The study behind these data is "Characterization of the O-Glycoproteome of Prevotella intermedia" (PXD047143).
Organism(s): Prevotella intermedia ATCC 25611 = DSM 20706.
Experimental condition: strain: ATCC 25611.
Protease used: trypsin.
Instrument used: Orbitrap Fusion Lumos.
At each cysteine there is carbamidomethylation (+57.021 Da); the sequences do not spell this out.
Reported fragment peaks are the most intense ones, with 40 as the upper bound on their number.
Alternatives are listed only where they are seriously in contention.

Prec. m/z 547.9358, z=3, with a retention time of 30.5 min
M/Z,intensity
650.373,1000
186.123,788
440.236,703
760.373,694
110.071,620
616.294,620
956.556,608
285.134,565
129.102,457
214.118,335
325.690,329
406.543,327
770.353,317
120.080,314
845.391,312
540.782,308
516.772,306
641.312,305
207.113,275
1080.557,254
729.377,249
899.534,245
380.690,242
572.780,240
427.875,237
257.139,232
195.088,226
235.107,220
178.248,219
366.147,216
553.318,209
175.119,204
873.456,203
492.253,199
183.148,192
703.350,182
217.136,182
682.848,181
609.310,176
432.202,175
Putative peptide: NVFHFAEM[Oxidation]PLHQR (prob. 99%)
Chemical formula: C74H108N22O19S
Precursor mass error: -1.6 ppm
Share of listed intensity explained: 48%
Bond coverage: 8 of 12
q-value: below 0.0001
Residues the ladder does not order: N1-V2, F5-E7, H11-Q12
Explained peaks:
110.07,imm H
120.08,imm F
175.12,y1
186.12,a2
214.12,b2
325.69,y5 2+
427.88,y10 3+
432.20,internal-FHF
440.24,y3
540.78,y9-CH4SO 2+
553.32,y4
572.78,y9 2+
609.31,y10-CH4SO 2+
641.31,y10 2+
650.37,y5
845.39,b7
1080.56,y9-CH4SO
Probable co-eluting peptide: GVTM[Oxidation]HEVIGGFSHQK (3+), giving y6 703.35, y7 760.37, b7 770.35, y8 873.46